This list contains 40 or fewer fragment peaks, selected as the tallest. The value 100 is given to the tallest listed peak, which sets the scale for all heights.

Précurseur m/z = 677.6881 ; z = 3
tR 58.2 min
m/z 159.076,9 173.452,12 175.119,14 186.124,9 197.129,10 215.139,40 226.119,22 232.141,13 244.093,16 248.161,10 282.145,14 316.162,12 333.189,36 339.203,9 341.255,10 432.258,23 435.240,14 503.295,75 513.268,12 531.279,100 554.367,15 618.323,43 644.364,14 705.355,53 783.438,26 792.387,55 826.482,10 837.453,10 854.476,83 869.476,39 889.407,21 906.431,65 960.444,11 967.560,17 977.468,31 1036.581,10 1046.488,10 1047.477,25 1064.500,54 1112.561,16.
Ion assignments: 159.076 [int. SA] | 175.119 [y1] | 232.141 [y2] | 244.093 [int. DGA] | 316.162 [y3-NH3] | 333.189 [y3] | 341.255 [b3] | 432.258 [y4] | 503.295 [y5] | 554.367 [b5] | 618.323 [y6] | 705.355 [y7] | 783.438 [b8] | 792.387 [y8] | 826.482 [a9] | 837.453 [b9-NH3] | 854.476 [b9] | 889.407 [y9-NH3] | 906.431 [y9] | 960.444 [y10-NH3] | 967.560 [b10] | 977.468 [y10] | 1036.581 [b11-H2O] | 1046.488 [y11-H2O] | 1047.477 [y11-NH3] | 1064.500 [y11]
Best candidate: KIVNVGDGAISANSSDAVTGR 99%
Modified residues: none; Elemental formula: C83H143N27O32; Intensity explained: 70%; Backbone bonds with an ion: 15 of 20; Protein: Hep/Hag repeat protein (HMPREF0397_0351, D5RAW6); Residues: 226-246; Protein's organism: Fusobacterium nucleatum; Measured neutral mass: 2030.042 Da
Probably mixed in: EIGGEPQIPGETK (2+, m/z 677.85): 248.161 [y2] | 531.279 [y5] | 644.364 [y6] | 869.476 [y8] | 1112.561 [y11]

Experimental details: In terms of species, the sample is from Fusobacterium nucleatum subsp. nucleatum ATCC 23726. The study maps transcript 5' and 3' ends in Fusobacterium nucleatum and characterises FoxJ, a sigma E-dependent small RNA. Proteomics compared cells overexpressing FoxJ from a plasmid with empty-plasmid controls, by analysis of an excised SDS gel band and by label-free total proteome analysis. The sample: strain: ATCC 23726; material: cells; genome: NZ_CP028109.1. The proteins were cleaved with trypsin. Fragmentation by HCD; spectra measured on Orbitrap Fusion.